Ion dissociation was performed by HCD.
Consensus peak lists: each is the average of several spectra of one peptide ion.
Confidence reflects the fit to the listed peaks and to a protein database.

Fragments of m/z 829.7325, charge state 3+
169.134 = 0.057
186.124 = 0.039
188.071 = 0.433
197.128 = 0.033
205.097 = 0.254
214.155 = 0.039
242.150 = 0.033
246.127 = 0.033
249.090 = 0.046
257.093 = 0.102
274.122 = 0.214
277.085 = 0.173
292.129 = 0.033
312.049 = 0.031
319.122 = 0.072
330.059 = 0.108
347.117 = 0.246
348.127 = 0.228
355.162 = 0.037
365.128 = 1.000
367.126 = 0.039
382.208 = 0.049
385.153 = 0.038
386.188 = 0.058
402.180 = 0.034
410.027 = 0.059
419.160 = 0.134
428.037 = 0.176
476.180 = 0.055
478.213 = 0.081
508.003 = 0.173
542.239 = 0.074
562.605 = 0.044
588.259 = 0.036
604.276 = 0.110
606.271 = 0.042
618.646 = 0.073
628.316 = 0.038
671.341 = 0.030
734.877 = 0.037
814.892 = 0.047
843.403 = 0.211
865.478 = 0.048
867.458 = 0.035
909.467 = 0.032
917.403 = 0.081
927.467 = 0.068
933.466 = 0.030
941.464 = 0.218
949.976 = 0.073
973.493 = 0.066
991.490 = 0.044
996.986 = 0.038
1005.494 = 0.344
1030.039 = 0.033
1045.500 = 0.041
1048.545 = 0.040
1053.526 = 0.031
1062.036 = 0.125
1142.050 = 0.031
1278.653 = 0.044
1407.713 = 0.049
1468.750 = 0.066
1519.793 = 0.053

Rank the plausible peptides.
M(ox)EAAGKPTDKPNLVC(cam)GPVQIC(cam)W
Confidence: 99%

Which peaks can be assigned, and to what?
{"365.128": "y2", "1005.494": "b19^2", "205.097": "y1", "347.117": "y2-H2O", "941.464": "b18^2", "274.122": "int(IC(cam))", "843.403": "b16^2", "277.085": "b2", "419.160": "b4", "1062.036": "b20^2", "604.276": "b6", "478.213": "y3", "917.403": "b9", "1468.750": "b14", "169.134": "int(PV-CO)", "476.180": "b5", "382.208": "int(GPVQ)", "814.892": "b15^2", "249.090": "a2", "606.271": "y4", "1045.500": "b10", "214.155": "int(QI-CO)", "186.124": "int(GK)", "996.986": "b19-NH3^2", "355.162": "b4-CH4SO", "734.877": "b14^2", "588.259": "y4-H2O", "402.180": "int(QIC(cam))", "197.128": "int(PV)", "246.127": "int(IC(cam)-CO)", "242.150": "int(QI)", "1053.526": "b20-NH3^2", "1142.050": "b21^2"}

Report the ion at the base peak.
m/z 365.128 is labelled y2, which refers to the last 2 residues (CW), charge 1+.

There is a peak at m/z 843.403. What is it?
m/z 843.403, ion b16^2, the first 16 residues (MEAAGKPTDKPNLVCG), charge 2+.